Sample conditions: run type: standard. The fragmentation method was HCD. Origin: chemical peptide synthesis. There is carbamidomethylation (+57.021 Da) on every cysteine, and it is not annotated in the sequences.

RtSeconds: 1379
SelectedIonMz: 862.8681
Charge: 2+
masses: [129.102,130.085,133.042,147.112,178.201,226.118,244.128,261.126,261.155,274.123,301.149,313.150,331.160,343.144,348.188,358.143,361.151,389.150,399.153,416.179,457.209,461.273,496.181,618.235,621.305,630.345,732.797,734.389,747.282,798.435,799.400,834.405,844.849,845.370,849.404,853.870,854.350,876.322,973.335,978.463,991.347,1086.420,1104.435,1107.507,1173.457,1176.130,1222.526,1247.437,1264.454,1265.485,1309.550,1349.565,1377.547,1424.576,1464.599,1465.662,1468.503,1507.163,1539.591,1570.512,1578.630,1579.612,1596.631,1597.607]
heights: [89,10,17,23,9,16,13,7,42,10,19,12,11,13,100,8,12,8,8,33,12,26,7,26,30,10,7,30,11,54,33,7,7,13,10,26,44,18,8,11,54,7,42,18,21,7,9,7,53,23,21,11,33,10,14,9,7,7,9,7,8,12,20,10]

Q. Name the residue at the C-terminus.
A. The residue is lysine (K).

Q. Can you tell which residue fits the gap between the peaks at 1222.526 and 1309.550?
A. Gap 87.024: serine (S), residue mass 87.032.

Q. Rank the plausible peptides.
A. KGDDSDEEDLCISNK [high, 99%]

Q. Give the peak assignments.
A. y3+ (348.188) | y1-H2O+ (129.102) | b9+ (991.347) | b11+ (1264.454) | prec-NH3++ (854.350) | y2+ (261.155) | b10+ (1104.435) | b12+ (1377.547) | b4+ (416.179) | y5+ (621.305) | y6+ (734.389) | y4+ (461.273) | prec-H2O++ (853.870) | b6+ (618.235) | y1+ (147.112) | y11+ (1309.550) | y14+ (1596.631) | b3+ (301.149) | y9+ (1107.507) | b8+ (876.322) | immonium C(cam) (133.042) | b13+ (1464.599) | y2-NH3+ (244.128) | int CIS-H2O (343.144) | int CIS (361.151) | y14-NH3+ (1579.612) | y8+ (978.463) | b7+ (747.282) | y3-NH3+ (331.160) | int LC (274.123) | y7+ (849.404) | y1-NH3+ (130.085) | y12+ (1424.576) | y13+ (1539.591) | y10+ (1222.526) | b9-H2O+ (973.335) | int DLC (389.150) | b4-NH3+ (399.153) | b14+ (1578.630) | b10-H2O+ (1086.420) | b9++ (496.181) | b13++ (732.797) | b11-NH3+ (1247.437)

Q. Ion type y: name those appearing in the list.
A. y1, y2, y3, y4, y5, y6, y7, y8, y9, y10, y11, y12, y13 and y14.